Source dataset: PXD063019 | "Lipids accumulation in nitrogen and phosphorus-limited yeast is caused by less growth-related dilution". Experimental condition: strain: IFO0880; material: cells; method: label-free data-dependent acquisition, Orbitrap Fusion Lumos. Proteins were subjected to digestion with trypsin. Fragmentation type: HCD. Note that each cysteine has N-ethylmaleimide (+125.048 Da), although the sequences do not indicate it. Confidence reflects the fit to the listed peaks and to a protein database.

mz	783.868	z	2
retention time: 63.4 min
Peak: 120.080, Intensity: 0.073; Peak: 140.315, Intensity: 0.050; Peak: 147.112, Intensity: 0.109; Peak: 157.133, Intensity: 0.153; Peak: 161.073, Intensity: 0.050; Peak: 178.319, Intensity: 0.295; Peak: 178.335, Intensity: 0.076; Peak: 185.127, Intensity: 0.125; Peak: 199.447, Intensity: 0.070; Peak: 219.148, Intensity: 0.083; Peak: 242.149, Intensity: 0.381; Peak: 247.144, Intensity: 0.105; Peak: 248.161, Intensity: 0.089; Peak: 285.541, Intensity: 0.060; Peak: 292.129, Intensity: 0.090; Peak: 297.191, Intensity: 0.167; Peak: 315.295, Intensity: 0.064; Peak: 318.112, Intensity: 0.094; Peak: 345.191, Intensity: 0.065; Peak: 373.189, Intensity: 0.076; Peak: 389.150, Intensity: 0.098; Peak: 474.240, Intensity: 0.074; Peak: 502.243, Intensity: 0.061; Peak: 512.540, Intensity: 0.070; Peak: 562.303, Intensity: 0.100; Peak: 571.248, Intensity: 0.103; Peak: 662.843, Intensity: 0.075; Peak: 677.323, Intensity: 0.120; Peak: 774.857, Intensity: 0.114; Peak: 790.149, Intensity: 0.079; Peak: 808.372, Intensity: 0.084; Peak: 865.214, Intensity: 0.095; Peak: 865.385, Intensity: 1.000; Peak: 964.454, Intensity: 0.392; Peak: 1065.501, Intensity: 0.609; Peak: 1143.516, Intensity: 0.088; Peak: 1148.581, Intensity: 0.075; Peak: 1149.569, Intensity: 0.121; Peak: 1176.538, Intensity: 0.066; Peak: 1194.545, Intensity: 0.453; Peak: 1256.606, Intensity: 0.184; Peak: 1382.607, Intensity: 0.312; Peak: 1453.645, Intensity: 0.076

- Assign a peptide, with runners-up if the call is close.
  LAGMETVGMDQWTK
Confidence: confident, 99%

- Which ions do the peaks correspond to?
  147.112 [y1+]; 248.161 [y2+]; 562.303 [y4+]; 677.323 [y5+]; 808.372 [y6+]; 865.385 [y7+]; 964.454 [y8+]; 1065.501 [y9+]; 1194.545 [y10+]; 1382.607 [y12+]; 1453.645 [y13+]; 185.127 [b2+]; 242.149 [b3+]; 373.189 [b4+]; 1176.538 [y10-H2O+]; 157.133 [a2+]; 774.857 [precursor-H2O++]; 318.112 [int(GME)]; 389.150 [int(AGME)]

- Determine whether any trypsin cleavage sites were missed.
  The peptide contains none.

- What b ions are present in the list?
  b2, b3 and b4.